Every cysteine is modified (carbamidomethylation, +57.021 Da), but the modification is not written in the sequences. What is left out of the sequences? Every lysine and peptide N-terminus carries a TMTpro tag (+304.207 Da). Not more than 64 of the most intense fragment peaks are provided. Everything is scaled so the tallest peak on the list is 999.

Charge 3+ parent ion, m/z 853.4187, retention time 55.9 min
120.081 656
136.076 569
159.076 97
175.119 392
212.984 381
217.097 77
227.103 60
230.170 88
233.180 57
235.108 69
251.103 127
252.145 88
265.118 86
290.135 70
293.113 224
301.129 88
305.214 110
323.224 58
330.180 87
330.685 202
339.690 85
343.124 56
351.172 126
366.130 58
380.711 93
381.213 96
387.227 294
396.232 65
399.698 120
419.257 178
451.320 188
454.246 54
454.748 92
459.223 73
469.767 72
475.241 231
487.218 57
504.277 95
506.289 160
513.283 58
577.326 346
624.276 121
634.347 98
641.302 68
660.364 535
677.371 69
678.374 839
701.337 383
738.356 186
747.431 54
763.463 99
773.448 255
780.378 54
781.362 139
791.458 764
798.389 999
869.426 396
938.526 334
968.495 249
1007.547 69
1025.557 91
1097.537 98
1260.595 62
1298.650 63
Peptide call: NSATLFSASDYEVAPPEYHR
Match probability: 99%
Other possibilities: -
Modified residues: only the fixed ones | Formula: C108[13C]7H169N27[15N]2O37 | Theoretical neutral mass: 2557.2410 Da | Protein match: Mortality factor 4-like protein 1 (Morf4l1, Q6AYU1) | Order taken from the database: A8-D10, P16-E17, Y18-H19
Labelled peaks:
120.081	imm F
136.076	imm Y
159.076	internal SA
175.119	y1
217.097	internal FS-H2O
227.103	internal PE
235.108	internal FS
265.118	internal YE-CO
293.113	internal YE
301.129	internal YH
305.214	whole tag
351.172	y5++
366.130	internal SDY
399.698	y6++
419.257	b1
475.241	y3
487.218	internal PPEY
506.289	b2
577.326	b3
624.276	internal PPEYH
660.364	b4-H2O
678.374	b4
701.337	y5
763.463	a5
773.448	b5-H2O
780.378	y6-H2O
781.362	y6-NH3
791.458	b5
798.389	y6
869.426	y7
938.526	b6
968.495	y8
1007.547	b7-H2O
1025.557	b7
1097.537	y9
1260.595	y10
1298.650	b10

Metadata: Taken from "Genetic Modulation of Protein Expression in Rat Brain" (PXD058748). Species sampled: Rattus norvegicus. Enzymatic digestion was performed using trypsin. Data were collected with HCD fragmentation on Orbitrap Fusion.